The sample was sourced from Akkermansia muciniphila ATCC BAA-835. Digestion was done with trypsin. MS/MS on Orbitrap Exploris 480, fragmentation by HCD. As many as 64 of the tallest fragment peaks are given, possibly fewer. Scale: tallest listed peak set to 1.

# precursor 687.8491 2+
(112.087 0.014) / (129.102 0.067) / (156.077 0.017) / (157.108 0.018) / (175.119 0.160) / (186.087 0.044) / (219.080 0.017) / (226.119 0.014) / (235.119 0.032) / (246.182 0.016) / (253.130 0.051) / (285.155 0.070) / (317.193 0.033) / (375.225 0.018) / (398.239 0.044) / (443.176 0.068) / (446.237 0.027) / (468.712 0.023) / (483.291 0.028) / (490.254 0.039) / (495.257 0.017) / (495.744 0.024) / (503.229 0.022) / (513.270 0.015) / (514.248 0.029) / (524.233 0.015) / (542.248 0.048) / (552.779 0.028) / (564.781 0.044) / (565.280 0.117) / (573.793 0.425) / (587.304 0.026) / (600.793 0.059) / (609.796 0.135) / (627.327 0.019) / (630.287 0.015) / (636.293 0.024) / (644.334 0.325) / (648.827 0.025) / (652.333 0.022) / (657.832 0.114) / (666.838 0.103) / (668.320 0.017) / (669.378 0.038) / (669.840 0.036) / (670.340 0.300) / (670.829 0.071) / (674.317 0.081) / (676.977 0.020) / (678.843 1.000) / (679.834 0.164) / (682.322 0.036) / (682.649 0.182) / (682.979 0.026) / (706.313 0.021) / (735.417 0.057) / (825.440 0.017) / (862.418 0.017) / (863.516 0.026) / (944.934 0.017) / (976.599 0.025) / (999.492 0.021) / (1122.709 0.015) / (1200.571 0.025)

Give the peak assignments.
  112.087 imm R-NH3
  157.108 y1-H2O
  175.119 y1
  317.193 y3
  446.237 y4
  573.793 y9²⁺
  600.793 b10²⁺
  669.378 b5
  678.843 precursor-H2O²⁺
  706.313 y6
  862.418 y7
  1200.571 b10

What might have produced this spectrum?
1. LDQRRMEEAAR, probability 99%

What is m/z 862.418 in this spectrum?
m/z 862.418 is y7: the last 7 residues (RMEEAAR), charge 1+.

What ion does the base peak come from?
m/z 678.843 corresponds to precursor-H2O²⁺, i.e. the whole peptide after loss of water.

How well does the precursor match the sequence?
By calculation the m/z is 687.8490, which means an error of +0.2 ppm.

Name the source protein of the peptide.
Uncharacterized protein (Amuc_1426, B2UKX5), residues 78 to 88.